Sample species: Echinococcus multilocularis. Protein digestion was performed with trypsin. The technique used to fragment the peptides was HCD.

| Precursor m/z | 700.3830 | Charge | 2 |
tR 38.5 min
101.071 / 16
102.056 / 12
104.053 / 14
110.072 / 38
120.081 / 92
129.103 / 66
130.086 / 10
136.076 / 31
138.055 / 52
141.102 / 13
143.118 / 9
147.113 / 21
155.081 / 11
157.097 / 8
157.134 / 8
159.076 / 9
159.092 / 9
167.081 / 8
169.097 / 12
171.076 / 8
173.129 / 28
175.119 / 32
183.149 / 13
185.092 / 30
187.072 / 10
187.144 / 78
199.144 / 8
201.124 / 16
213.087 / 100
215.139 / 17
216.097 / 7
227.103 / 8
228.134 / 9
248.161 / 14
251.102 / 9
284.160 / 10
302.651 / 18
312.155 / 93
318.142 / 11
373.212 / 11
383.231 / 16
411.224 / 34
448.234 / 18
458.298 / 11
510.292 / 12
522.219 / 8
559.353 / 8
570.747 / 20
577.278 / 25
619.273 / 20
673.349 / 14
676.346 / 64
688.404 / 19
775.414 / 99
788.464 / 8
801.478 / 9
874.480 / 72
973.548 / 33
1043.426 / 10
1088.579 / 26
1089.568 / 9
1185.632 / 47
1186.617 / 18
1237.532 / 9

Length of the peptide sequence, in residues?
Length: 12 residues.

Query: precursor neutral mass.
The calculation (m/z − 1.00728) × 2 returns 1398.751 Da.

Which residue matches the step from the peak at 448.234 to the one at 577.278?
The distance between the peaks is 129.044, which fits the residue mass of glutamate (E), 129.043.

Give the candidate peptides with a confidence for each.
TLPDVVVVELC[Carbamidomethyl]R
Probability: 99%
Other contenders: none found

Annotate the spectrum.
y6	775.414
int(PDV)	312.155
a2	187.144
y7	874.480
y5	676.346
y10	1185.632
int(PDVV)	411.224
y8	973.548
y1	175.119
y9	1088.579
y4	577.278
y3	448.234
b2	215.139
int(PDVVV)	510.292
imm(E)	102.056

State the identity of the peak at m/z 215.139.
The peak at m/z 215.139 is assigned to b2, which represents the first 2 residues (TL), charge 1+.

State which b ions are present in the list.
b2.

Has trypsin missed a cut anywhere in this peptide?
It has none.

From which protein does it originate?
TraB domain containing protein (EmuJ_000834700, A0A068YEH0), residues 77 to 88.